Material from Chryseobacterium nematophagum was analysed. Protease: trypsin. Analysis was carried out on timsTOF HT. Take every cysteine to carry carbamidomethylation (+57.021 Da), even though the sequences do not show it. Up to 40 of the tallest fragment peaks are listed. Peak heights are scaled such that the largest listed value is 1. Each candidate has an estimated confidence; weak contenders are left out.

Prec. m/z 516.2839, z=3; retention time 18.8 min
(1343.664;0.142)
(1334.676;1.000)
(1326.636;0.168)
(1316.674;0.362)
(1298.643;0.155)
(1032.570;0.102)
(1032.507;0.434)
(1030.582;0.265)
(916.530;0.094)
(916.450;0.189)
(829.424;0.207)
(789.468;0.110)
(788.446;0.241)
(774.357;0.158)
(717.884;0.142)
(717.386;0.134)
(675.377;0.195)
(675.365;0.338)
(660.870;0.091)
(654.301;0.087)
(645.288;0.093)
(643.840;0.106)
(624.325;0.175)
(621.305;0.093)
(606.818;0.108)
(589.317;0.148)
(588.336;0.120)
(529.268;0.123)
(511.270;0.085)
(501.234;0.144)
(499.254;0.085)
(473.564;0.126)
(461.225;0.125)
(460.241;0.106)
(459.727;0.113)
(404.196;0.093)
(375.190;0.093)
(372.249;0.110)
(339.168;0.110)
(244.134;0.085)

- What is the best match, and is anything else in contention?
  1. LVSSEDKISPDTKK	99%

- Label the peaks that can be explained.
  y12+ = 1334.676, y12-H2O+ = 1316.674, y6+ = 675.365, y7+ = 788.446, y11++ = 624.325, y13++ isotope = 717.884, y13++ = 717.386, y5+ = 588.336, y8+ = 916.530

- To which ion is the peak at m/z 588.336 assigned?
  Ion y5+ is the peak at m/z 588.336: the last 5 residues (PDTKK), charge 1+.

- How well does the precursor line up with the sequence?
  The m/z should be 516.2823 in theory, so the error is +3.1 ppm.

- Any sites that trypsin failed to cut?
  Yes, 2; the enzyme did not cut after K7 and K13.